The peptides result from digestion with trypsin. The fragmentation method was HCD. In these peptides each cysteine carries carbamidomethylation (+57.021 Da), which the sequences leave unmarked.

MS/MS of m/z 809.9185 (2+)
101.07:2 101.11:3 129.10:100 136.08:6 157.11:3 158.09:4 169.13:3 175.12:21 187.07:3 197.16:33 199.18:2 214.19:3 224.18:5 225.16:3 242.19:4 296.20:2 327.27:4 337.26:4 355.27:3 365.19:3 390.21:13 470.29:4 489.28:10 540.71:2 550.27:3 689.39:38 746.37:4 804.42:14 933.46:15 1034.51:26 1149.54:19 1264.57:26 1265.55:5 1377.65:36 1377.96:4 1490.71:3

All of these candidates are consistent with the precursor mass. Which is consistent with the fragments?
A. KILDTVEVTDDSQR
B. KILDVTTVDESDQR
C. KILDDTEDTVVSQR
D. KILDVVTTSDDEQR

C, namely KILDDTEDTVVSQR.

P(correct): 99%
Peaks accounted for:
mz,ion
101.07,Imm-Q
101.11,a1
157.11,y1-H2O
158.09,y1-NH3
175.12,y1
214.19,a2
224.18,b2-H2O
225.16,b2-NH3
242.19,b2
327.27,a3
337.26,b3-H2O
355.27,b3
390.21,y3
470.29,b4
489.28,y4
689.39,y6
804.42,y7
933.46,y8
1034.51,y9
1149.54,y10
1264.57,y11
1377.65,y12
1490.71,y13